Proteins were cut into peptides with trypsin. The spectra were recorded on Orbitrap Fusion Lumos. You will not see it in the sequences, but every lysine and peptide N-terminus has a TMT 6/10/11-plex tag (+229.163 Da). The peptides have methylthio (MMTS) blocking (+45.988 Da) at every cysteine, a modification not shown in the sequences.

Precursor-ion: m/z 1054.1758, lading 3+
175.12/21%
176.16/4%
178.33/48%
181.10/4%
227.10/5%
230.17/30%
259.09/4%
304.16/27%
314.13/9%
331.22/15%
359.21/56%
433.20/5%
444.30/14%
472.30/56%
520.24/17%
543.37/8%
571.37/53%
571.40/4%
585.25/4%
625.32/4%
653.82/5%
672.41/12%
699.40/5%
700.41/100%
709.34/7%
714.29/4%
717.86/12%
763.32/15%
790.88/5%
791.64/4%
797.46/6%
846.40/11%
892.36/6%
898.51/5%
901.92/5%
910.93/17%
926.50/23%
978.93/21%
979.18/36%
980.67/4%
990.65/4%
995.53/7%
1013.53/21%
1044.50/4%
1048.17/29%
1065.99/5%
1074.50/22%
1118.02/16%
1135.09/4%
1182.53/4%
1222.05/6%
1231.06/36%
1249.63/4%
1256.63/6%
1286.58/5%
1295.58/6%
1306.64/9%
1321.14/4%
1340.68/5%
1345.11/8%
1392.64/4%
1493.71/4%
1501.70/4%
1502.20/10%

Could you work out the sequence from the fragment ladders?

For precursor m/z 1054.1758 and charge 3+: neutral mass 3159.506 Da.

The y series is read from the C-terminus and starts from water plus a proton (19.018):
y1 175.12: +156.10 = R
y2 304.16: +129.04 = E
y3 433.20: +129.04 = E
y4 520.24: +87.04 = S
y6 763.32: +243.08 = maybe D + Q, or E + N; order not shown
y7 892.36: +129.04 = E
y8 1249.63: +357.27 = K(+229.16)
y9 1306.64: +57.01 = G
Spacing between the final y ion and MH+: 1853.87 = a gap, left open

b series read N-terminus first; origin at a proton (1.007):
b1 359.21: +358.20 = E with the terminal +229.16
b2 472.30: +113.09 = L/I
b3 571.37: +99.07 = V
b4 700.41: +129.04 = E
b5 797.46: +97.05 = P
b6 926.50: +129.04 = E
b7 1013.53: +87.03 = S
b ion 1340.68: +327.15 = a gap, left open

b 1340.68 plus y 1306.64 differs from the neutral mass plus two protons by 514.20 = a gap, left open

Sequence with mass gaps: ELVEPES<gap 327.15><gap 514.20>GKE<gap 243.08>SEER. Each L may be isoleucine.

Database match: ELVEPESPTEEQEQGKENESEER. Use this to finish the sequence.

327.15 Da is PTE, whose residues add up to 327.143.
514.20 Da is EQEQ, whose residues add up to 514.202.
243.08 Da is NE, whose residues add up to 243.086.
Total: 3159.510 Da calculated, 3159.506 Da from the precursor.

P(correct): 99%
Fragment annotation:
y1 175.12
EP internal 227.10
intact tag 230.17
EE internal 259.09
y2 304.16
PES internal 314.13
a1 331.22
b1 359.21
y3 433.20
a2 444.30
b2 472.30
y4 520.24
a3 543.37
b3 571.37
PTEEQ internal 585.25
y8²⁺ 625.32
y9²⁺ 653.82
a4 672.41
b4 700.41
y10-NH3²⁺ 709.34
PTEEQE internal 714.29
y10²⁺ 717.86
y6 763.32
b5 797.46
y12²⁺ 846.40
y7 892.36
a6 898.51
y13-H2O²⁺ 901.92
y13²⁺ 910.93
b6 926.50
b7-H2O 995.53
b7 1013.53
p-H2O³⁺ 1048.17
y16-NH3²⁺ 1065.99
y16²⁺ 1074.50
y17²⁺ 1118.02
b16²⁺ 1135.09
y18²⁺ 1182.53
y19-H2O²⁺ 1222.05
y19²⁺ 1231.06
y8 1249.63
b18²⁺ 1256.63
y20-H2O²⁺ 1286.58
y20²⁺ 1295.58
y9 1306.64
b19²⁺ 1321.14
b10 1340.68
y21²⁺ 1345.11
b22²⁺ 1493.71